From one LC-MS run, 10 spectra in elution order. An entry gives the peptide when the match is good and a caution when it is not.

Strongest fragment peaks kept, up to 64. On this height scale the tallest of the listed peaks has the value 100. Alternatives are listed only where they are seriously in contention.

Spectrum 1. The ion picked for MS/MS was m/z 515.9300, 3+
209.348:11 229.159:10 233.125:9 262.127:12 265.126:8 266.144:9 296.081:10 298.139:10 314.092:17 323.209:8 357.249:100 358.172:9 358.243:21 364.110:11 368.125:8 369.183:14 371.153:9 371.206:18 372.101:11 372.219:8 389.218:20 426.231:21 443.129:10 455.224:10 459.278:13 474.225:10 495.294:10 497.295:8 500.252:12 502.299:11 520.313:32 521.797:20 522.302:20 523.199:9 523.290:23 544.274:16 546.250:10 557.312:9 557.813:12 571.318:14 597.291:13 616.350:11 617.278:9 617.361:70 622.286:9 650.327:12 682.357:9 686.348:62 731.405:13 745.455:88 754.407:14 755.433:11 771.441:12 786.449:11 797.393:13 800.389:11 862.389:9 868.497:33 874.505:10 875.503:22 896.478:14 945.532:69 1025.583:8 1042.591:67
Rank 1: TESDAPAEKPYPLK
P(correct): 0.99
Precursor error: -2.6 ppm
Intensity explained: 54%
Measured neutral mass: 1544.768 Da
Residues the ladder does not order: T1-D4, P12-K14
Fragment annotation: 298.139 (int PAE), 357.249 (y3), 358.172 (int PYP), 371.153 (int SDAP), 389.218 (int KPY), 426.231 (int PAEK), 502.299 (y4-H2O), 520.313 (y4), 521.797 (y9++), 522.302 (y9++ iso1), 557.312 (y10++), 557.813 (y10++ iso1), 617.361 (y5), 686.348 (int PAEKPY), 745.455 (y6), 874.505 (y7), 945.532 (y8), 1025.583 (y9-NH3), 1042.591 (y9)

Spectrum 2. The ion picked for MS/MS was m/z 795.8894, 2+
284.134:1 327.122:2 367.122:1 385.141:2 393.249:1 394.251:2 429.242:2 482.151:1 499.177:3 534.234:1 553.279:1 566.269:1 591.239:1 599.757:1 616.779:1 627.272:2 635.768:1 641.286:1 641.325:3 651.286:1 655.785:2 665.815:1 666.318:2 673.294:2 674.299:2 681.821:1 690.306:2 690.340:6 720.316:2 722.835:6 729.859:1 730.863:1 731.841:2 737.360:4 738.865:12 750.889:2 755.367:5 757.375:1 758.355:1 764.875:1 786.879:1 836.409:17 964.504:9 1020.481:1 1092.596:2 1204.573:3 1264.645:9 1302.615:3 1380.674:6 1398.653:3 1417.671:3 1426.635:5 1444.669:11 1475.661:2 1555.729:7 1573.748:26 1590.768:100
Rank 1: NPDGDKKPWC(cam)FVK
P(correct): 0.99
Precursor error: -1.1 ppm
Intensity explained: 69%
Measured neutral mass: 1589.764 Da
Residues the ladder does not order: G4-D5, P8-W9
Fragment annotation: 367.122 (b4-NH3), 393.249 (y3), 429.242 (int GDKK), 482.151 (b5-NH3), 499.177 (b5), 553.279 (y4), 591.239 (int PWC(cam)F), 627.272 (b6), 641.325 (int PDGDKK), 673.294 (b11++), 681.821 (y11-NH3++), 690.306 (int PWC(cam)FV), 690.340 (y11++), 722.835 (b12++), 729.859 (y12-H2O++), 737.360 (b7-H2O), 738.865 (y12++), 755.367 (b7), 786.879 (parent-H2O++), 836.409 (y6), 964.504 (y7), 1020.481 (b9-H2O), 1092.596 (y8), 1264.645 (y10), 1444.669 (b12), 1590.768 (parent)

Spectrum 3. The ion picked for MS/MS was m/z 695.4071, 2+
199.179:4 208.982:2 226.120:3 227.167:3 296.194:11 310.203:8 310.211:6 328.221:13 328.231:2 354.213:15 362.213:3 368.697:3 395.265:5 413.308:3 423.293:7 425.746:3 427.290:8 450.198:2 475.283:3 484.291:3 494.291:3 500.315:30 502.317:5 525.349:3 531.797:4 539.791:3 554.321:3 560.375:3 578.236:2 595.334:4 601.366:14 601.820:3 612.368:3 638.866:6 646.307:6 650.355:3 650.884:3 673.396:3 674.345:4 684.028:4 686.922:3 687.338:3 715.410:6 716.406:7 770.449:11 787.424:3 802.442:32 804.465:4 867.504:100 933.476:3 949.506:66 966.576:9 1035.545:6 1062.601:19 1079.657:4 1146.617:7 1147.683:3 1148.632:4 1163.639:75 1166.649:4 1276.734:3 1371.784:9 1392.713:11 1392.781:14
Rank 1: IITLFSNTPQKK
P(correct): 0.99
Precursor error: -2.2 ppm
Intensity explained: 50%
Measured neutral mass: 1388.800 Da
Residues the ladder does not order: P9-K12
Fragment annotation: 199.179 (a2), 226.120 (int PQ), 310.211 (b3-H2O), 328.221 (b3), 354.213 (int PQK), 423.293 (b4-H2O), 450.198 (int FSNT), 500.315 (y4), 531.797 (y9++), 601.366 (y5), 638.866 (y11++), 715.410 (y6), 802.442 (y7), 949.506 (y8), 1062.601 (y9), 1146.617 (y10-NH3), 1163.639 (y10), 1276.734 (y11)

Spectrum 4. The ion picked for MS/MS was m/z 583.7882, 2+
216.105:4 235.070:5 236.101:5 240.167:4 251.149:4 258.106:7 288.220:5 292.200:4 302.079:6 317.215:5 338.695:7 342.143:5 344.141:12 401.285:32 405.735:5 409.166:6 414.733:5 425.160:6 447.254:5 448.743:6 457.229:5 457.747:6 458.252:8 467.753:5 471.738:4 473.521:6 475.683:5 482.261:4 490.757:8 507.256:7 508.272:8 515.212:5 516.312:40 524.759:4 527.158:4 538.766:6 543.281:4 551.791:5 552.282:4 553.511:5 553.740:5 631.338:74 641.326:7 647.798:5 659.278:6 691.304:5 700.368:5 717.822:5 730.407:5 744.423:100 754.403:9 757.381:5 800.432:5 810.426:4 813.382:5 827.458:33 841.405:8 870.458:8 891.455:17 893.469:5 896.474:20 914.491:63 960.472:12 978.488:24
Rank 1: STSM(ox)LDDILR
P(correct): 0.99
Precursor error: -2.6 ppm
Intensity explained: 59%
Measured neutral mass: 1165.562 Da
Residues the ladder does not order: S1-T2, I8-R10
Fragment annotation: 258.106 (b3-H2O), 344.141 (int LDD), 401.285 (y3), 457.229 (int LDDI), 516.312 (y4), 551.791 (parent-CH4SO++), 631.338 (y5), 744.423 (y6), 827.458 (y7-CH4SO), 891.455 (y7), 914.491 (y8-CH4SO), 960.472 (y8-H2O), 978.488 (y8)

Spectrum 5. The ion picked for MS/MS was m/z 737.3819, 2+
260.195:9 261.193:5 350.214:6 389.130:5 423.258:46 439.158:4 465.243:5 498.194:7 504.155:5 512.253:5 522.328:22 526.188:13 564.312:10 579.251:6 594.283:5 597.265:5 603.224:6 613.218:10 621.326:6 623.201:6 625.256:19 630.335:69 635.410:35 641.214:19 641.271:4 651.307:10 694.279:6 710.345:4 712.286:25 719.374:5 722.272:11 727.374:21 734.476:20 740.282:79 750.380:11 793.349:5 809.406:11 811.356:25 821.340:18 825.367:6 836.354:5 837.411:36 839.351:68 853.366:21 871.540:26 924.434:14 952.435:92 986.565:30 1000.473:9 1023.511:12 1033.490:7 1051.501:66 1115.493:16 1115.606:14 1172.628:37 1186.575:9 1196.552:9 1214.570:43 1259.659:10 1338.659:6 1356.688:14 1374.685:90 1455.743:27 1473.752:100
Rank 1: VDSGEDHVLVYLK
P(correct): 0.99
Precursor error: -1.3 ppm
Intensity explained: 75%
Measured neutral mass: 1472.749 Da
Residues the ladder does not order: L12-K13
Fragment annotation: 260.195 (y2), 389.130 (int DSGE), 423.258 (y3), 439.158 (int GEDH), 465.243 (int DHVL), 522.328 (y4), 603.224 (b6), 621.326 (y11-H2O++), 630.335 (y11++), 635.410 (y5), 712.286 (a7), 722.272 (b7-H2O), 734.476 (y6), 740.282 (b7), 811.356 (a8), 821.340 (b8-H2O), 839.351 (b8), 871.540 (y7), 924.434 (a9), 952.435 (b9), 986.565 (y8), 1023.511 (a10), 1033.490 (b10-H2O), 1051.501 (b10), 1115.606 (y9), 1172.628 (y10), 1186.575 (a11), 1196.552 (b11-H2O), 1214.570 (b11), 1259.659 (y11), 1374.685 (y12), 1473.752 (parent)

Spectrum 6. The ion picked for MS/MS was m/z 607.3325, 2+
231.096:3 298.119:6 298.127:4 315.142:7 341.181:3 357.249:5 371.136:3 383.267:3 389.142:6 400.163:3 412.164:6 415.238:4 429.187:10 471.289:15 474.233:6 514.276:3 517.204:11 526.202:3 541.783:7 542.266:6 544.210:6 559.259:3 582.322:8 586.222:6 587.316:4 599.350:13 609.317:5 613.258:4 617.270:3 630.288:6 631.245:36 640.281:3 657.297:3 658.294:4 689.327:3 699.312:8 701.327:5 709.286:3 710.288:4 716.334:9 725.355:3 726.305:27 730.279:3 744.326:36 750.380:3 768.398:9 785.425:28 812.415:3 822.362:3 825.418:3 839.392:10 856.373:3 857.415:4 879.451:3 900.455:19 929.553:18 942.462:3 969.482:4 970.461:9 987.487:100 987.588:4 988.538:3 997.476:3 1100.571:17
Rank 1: ILSDWQNLPK
P(correct): 0.99
Precursor error: +0.1 ppm
Intensity explained: 49%
Measured neutral mass: 1212.650 Da
Residues the ladder does not order: L8-K10
Fragment annotation: 315.142 (int WQ), 357.249 (y3), 371.136 (int SDW-H2O), 389.142 (int SDW), 429.187 (int WQN), 471.289 (y4), 517.204 (int SDWQ), 541.783 (y9-H2O++), 582.322 (y5-NH3), 599.350 (y5), 725.355 (b6-H2O), 768.398 (y6-NH3), 785.425 (y6), 857.415 (b7), 900.455 (y7), 969.482 (y8-H2O), 970.461 (y8-NH3), 987.487 (y8), 1100.571 (y9)

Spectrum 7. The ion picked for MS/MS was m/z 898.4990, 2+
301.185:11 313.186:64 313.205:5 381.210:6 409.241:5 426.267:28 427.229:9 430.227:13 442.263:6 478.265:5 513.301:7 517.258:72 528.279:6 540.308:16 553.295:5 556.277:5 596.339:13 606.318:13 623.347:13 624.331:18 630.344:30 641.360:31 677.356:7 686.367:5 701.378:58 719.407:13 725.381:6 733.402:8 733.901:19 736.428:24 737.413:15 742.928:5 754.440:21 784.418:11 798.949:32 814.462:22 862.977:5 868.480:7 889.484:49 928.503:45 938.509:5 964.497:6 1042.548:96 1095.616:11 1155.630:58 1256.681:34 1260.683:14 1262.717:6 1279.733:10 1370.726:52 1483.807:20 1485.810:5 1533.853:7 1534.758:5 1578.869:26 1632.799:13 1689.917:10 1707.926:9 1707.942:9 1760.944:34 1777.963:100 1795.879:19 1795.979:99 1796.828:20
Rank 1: AQLLNTLNNLAISEGPK
P(correct): 0.99
Precursor error: -0.3 ppm
Intensity explained: 74%
Measured neutral mass: 1794.983 Da
Residues the ladder does not order: G15-K17
Fragment annotation: 301.185 (y3), 313.186 (b3), 409.241 (b4-NH3), 426.267 (b4), 430.227 (y4), 442.263 (int LLNT), 517.258 (y5), 540.308 (b5), 623.347 (b6-H2O), 624.331 (b6-NH3), 630.344 (y6), 641.360 (b6), 677.356 (y13-NH3++), 701.378 (y7), 733.402 (y14-H2O++), 733.901 (y14-NH3++), 736.428 (b7-H2O), 737.413 (b7-NH3), 754.440 (b7), 798.949 (y15++), 814.462 (y8), 862.977 (y16++), 868.480 (b8), 889.484 (parent-H2O++), 928.503 (y9), 1042.548 (y10), 1095.616 (b10), 1155.630 (y11), 1256.681 (y12), 1262.717 (b12-NH3), 1279.733 (b12), 1370.726 (y13), 1483.807 (y14), 1578.869 (y15-H2O), 1707.926 (y16-NH3), 1795.979 (parent)

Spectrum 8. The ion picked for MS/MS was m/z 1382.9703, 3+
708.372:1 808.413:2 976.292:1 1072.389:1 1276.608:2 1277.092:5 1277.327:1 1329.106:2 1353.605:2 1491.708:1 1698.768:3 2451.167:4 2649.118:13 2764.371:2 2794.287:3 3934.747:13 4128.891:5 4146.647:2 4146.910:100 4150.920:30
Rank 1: VLPAC(cam)LPEKDYIVPSDTEC(cam)YVTGWGETEETGGEGFLK
P(correct): 0.60
Measured neutral mass: 4145.889 Da
Fragment annotation: 808.413 (y8), 1353.605 (y13), 2649.118 (y24), 2794.287 (b24), 3934.747 (y35), 4146.910 (parent)

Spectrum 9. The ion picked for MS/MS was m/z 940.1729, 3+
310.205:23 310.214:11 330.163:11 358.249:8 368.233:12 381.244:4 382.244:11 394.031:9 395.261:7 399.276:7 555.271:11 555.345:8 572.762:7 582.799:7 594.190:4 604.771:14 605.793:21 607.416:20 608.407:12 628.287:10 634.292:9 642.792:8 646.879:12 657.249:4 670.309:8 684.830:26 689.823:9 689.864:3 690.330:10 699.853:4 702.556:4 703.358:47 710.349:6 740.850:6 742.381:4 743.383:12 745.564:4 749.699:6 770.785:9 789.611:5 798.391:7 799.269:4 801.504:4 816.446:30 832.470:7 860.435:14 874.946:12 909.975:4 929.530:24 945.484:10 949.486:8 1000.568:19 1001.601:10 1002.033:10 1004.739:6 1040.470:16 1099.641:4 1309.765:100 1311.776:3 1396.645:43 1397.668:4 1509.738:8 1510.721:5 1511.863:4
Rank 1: LLSQLQHC(cam)EETGIPLVAIIGEQELK
P(correct): 0.45
Could also be: LLSQLQHC(cam)EETGIPLVAILGEQELK, probability 0.45
Leucine and isoleucine cannot be told apart here.
Measured neutral mass: 2817.497 Da
Fragment annotation (top candidate): 310.214 (int PLV), 555.271 (b9++), 555.345 (b5), 607.416 (int PLVAII), 646.879 (y12-NH3++), 670.309 (b11++), 689.823 (b12-H2O++), 690.330 (b12-NH3++), 703.358 (y6), 816.446 (y7), 860.435 (b15++), 909.975 (b16++), 929.530 (y8), 945.484 (b17++), 1000.568 (y9), 1002.033 (b18++), 1099.641 (y10), 1309.765 (y12), 1396.645 (b12), 1509.738 (b13)

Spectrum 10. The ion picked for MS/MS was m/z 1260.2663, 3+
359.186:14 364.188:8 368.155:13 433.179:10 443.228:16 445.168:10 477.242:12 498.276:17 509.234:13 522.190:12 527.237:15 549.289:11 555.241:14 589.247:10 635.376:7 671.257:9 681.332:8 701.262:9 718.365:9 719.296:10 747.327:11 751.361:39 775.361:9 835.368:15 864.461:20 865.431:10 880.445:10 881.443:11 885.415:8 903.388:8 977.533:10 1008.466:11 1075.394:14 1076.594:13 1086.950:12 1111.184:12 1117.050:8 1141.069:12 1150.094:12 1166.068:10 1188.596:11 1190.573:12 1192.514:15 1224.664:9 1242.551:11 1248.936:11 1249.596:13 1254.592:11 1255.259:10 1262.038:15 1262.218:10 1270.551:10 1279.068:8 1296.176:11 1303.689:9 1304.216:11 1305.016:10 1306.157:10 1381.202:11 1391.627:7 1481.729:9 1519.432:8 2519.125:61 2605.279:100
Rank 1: EDNPVYTTTM(ox)TGGVQGAESQSTLTAFVLIAMTEATK
P(correct): 0.60
Measured neutral mass: 3777.777 Da
Fragment annotation: 549.289 (y5), 555.241 (b5), 751.361 (y7), 864.461 (y8), 903.388 (b8-NH3), 977.533 (y9), 1076.594 (y10), 1254.592 (parent-NH3+++), 1306.157 (y26++)

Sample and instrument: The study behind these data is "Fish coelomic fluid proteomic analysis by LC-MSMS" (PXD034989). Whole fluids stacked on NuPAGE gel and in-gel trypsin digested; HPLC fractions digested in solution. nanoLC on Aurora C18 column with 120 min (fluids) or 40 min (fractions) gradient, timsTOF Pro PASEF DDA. Digestion of the proteins employed trypsin. Instrument used: timsTOF Pro.